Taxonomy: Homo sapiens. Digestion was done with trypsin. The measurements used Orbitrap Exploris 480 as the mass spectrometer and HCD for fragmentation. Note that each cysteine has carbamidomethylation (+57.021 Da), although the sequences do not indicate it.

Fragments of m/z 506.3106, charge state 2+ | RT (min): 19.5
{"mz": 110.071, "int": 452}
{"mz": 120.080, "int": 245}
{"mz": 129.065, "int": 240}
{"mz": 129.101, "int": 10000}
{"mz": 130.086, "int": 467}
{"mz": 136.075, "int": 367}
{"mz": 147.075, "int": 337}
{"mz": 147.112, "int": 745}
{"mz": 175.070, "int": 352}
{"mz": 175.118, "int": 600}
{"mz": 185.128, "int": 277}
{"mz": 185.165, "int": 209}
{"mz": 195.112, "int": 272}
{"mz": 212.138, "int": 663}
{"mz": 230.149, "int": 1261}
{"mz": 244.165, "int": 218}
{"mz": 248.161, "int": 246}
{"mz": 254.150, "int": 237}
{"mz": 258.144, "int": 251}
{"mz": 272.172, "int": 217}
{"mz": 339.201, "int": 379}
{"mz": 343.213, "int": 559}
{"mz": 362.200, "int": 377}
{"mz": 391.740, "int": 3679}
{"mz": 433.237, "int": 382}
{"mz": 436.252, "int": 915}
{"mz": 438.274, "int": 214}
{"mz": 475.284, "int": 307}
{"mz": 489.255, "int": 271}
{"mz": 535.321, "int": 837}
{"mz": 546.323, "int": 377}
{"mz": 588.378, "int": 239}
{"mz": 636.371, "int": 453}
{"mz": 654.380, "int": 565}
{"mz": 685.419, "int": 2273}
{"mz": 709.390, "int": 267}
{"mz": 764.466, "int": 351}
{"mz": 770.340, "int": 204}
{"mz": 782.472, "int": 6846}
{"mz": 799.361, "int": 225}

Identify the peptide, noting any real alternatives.
TKPPLQVTK, probability 0.99

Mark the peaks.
{"129.101": "y1-18", "130.086": "y1-17", "147.112": "y1", "195.112": "internal PP", "212.138": "b2-18", "230.149": "b2", "248.161": "y2", "339.201": "internal PLQ", "343.213": "y6^2+", "391.740": "y7^2+", "436.252": "internal PPLQ", "475.284": "y4", "535.321": "internal PPLQV", "636.371": "internal PPLQVT", "685.419": "y6", "764.466": "b7", "782.472": "y7"}

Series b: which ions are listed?
b2 and b7.

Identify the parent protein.
Cyclin-dependent kinase 13 (CDK13, Q14004), residues 539 to 547.

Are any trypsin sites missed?
None.

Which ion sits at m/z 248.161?
What appears at m/z 248.161 is y2, namely the last 2 residues (TK), charge 1+.